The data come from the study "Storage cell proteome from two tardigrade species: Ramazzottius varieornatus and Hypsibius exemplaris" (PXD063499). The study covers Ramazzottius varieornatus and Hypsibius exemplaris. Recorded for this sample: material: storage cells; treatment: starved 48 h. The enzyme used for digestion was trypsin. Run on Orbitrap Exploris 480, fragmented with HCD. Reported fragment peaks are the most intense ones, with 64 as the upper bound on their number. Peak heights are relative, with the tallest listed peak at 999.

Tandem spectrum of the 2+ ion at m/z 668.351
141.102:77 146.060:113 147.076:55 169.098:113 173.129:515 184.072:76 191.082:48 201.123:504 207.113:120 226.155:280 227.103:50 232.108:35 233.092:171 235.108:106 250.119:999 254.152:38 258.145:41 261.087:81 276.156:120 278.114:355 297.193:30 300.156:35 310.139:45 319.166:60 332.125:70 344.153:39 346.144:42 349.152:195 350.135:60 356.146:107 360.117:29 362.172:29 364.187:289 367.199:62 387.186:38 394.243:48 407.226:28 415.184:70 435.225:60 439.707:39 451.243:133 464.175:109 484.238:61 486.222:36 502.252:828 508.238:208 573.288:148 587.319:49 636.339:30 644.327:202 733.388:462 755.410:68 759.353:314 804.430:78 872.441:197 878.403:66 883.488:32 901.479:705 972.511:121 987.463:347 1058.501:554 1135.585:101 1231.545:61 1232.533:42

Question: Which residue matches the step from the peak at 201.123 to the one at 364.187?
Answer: Observed 163.064, residue mass 163.063, matched to tyrosine (Y).

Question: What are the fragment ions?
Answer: 147.076: y2, 173.129: a2, 201.123: b2, 297.193: int APK, 310.139: y3, 362.172: int PTY, 364.187: b3, 367.199: y7++, 394.243: int PAPK, 407.226: a4, 435.225: b4, 451.243: y9++, 508.238: y5, 587.319: int PKPTY, 636.339: y6, 733.388: y7, 804.430: y8, 901.479: y9, 972.511: y10, 1135.585: y11

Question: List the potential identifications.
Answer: TVYAPAPKPTYGA, probability 0.99

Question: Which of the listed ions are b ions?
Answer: b2, b3 and b4.

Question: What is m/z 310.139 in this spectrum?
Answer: m/z 310.139: y3, the last 3 residues (YGA), charge 1+.

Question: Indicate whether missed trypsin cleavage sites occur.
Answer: Zero missed sites.